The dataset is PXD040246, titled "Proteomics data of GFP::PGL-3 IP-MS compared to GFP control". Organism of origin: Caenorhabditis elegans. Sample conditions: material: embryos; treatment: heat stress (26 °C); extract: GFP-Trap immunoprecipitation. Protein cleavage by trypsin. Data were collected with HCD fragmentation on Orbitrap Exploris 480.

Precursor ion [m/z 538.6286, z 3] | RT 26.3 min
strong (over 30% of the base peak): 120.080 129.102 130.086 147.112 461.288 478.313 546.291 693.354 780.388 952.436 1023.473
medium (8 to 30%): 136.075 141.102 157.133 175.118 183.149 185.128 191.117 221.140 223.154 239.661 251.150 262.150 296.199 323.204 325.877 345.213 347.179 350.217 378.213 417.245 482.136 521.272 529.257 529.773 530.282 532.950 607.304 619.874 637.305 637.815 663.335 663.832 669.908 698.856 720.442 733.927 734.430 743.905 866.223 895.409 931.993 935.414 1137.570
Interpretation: KVIHIAGDSFENGVK, high
Modifications: none
Molecular formula: C72H116N20O22
Monoisotopic mass: 1612.8573 Da
Error: +4.1 ppm
Explained intensity: 68%
Protein's organism: Caenorhabditis elegans
Measured neutral mass: 1612.864 Da
Annotated peaks: 478.313 is b_4 | 129.102 is y_1-H2O | 147.112 is y_1 | 1023.473 is y_10 | 952.436 is y_9 | 120.080 is immonium F | 461.288 is b_4-NH3 | 130.086 is y_1-NH3 | 693.354 is y_6 | 780.388 is y_7 | 546.291 is y_5 | 251.150 is internal IH | 417.245 is y_4 | 532.950 is p-NH3^3 | 350.217 is internal VIH | 895.409 is y_8 | 239.661 is b_4^2 | 296.199 is b_5^2 | 185.128 is internal IA | 157.133 is internal IA-CO | 347.179 is y_6^2 | 637.305 is y_12^2 | 223.154 is internal IH-CO | 529.257 is y_5-NH3 | 935.414 is y_9-NH3 | 323.204 is b_6-NH3^2